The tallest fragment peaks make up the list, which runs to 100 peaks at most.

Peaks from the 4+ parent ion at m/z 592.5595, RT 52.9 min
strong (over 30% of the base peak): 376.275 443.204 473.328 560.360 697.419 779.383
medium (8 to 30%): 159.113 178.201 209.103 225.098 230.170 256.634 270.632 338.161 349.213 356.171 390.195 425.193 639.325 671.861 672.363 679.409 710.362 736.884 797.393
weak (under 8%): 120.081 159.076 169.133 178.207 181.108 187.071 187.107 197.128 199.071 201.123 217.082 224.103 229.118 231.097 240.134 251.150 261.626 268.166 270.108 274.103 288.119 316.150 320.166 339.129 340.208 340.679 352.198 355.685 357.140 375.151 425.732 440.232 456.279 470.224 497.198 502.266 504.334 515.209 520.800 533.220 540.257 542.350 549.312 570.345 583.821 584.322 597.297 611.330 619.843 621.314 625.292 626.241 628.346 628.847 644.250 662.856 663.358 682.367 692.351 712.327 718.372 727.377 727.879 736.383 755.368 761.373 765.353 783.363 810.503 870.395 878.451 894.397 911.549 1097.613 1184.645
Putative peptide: HAFSPVASVESASGETLHSPK[+229.1629]
Chance of being right: 99%
Chemical formula: C101[13C]4H164N27[15N]O34
Monoisotopic mass: 2366.2069 Da
Error: +0.8 ppm
Matched intensity: 85%
Backbone bonds with an ion: 19 of 20
Protein match: Alpha-2-HS-glycoprotein (Ahsg, P29699)
Taxon: Mus musculus
Neutral mass: 2366.209 Da
Order not fixed by the main ion series: H1-A2
Annotated peaks: 376.275: y1 +K[+229.1629] | 473.328: y2 +P | 560.360: y3 +S | 697.419: y4 +H | 349.213: y4 2+ | 810.503: y5 +L | 911.549: y6 +T | 456.279: y6 2+ | 520.800: y7 2+ +E | 1097.613: y8 +G | 549.312: y8 2+ | 1184.645: y9 +S | 628.346: y10 2+ +A | 671.861: y11 2+ +S | 736.383: y12 2+ +E | 209.103: b2 +HA | 356.171: b3 +F | 443.204: b4 +S | 540.257: b5 +P | 270.632: b5 2+ | 639.325: b6 +V | 320.166: b6 2+ | 710.362: b7 +A | 355.685: b7 2+ | 797.393: b8 +S | 542.350: y3-H2O | 679.409: y4-H2O | 340.208: y4-H2O 2+ | 583.821: y9-H2O 2+ | 662.856: y11-H2O 2+ | 727.377: y12-H2O 2+ | 338.161: b3-H2O | 425.193: b4-H2O | 261.626: b5-H2O 2+ | 621.314: b6-H2O | 692.351: b7-H2O | 779.383: b8-H2O | 390.195: b8-H2O 2+ | 878.451: b9-H2O | 181.108: a2 | 611.330: a6 | 682.367: a7 | 159.076: internal AS | 159.113: internal SV-CO | 169.133: internal PV-CO | 187.071: internal GE | 187.107: internal SV | 197.128: internal PV | 199.071: internal ES-H2O | 201.123: internal VE-CO | 217.082: internal ES | 225.098: internal HS | 229.118: internal VE | 231.097: internal ET | 251.150: internal LH | 268.166: internal PVA | 270.108: internal ESA-H2O | 274.103: internal SGE | 288.119: internal ESA | 316.150: internal SVE | 352.198: internal TLH | 375.151: internal ESAS | 120.081: imm F | 230.170: tag ion | 584.322: y9-H2O 2+ isotope | 628.847: y10 2+ isotope | 663.358: y11-H2O 2+ isotope | 672.363: y11 2+ isotope | 727.879: y12-H2O 2+ isotope | 736.884: y12 2+ isotope

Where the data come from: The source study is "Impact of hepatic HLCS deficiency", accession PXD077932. Source organism: Mus musculus. Recorded for this sample: run type: fraction series; material: liver; genotype: Hlcs floxed; time: 24 h fasted; tmt mix: eGFP-injected control and iCre-injected Hlcs liver knockout; fraction: 18. enzyme=trypsin. Fragmentation: HCD; instrument: Orbitrap Fusion Lumos.